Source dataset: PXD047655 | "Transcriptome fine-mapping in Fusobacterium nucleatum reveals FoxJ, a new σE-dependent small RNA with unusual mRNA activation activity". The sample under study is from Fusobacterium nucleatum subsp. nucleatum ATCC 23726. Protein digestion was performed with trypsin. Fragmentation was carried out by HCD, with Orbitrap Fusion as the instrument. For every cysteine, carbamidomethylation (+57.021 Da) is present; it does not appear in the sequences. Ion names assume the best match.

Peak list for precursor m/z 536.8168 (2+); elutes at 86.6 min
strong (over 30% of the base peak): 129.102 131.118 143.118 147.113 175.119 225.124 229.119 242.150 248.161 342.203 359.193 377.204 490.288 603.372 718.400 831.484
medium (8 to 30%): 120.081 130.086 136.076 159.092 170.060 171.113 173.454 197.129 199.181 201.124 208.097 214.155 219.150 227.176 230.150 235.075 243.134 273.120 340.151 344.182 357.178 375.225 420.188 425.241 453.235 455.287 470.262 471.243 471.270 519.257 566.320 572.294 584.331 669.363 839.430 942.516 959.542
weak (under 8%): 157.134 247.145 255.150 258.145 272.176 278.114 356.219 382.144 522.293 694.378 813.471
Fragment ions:
ion	m/z
y1-H2O	129.102
y1-NH3	130.086
y1	147.113
int(IL-CO)	199.181
int(ID-CO)	201.124
a2	214.155
b2-NH3	225.124
int(IL)	227.176
int(ID)	229.119
y2-H2O	230.150
b2	242.150
int(LE)	243.134
y2	248.161
int(IDI)	342.203
int(LET)	344.182
int(ILE)	356.219
int(QID)	357.178
y3-H2O	359.193
y3	377.204
b4-NH3	453.235
int(IDIL)	455.287
b4	470.262
int(DILE)	471.243
y8-H2O 2+	471.270
y4	490.288
b5-NH3	566.320
y5	603.372
y6	718.400
y7-H2O	813.471
y7	831.484
y8-NH3	942.516
y8	959.542
Suggested sequence: IQIDILETK (low, 50%) / LQIDILETK (low, 50%)
Mass alone cannot separate the I and L versions.
Likely co-fragmented peptide: GISM(+15.99)FFVEK [z=2] - b2 171.113, b3 258.145, y3 375.225, y4 522.293, y5 669.363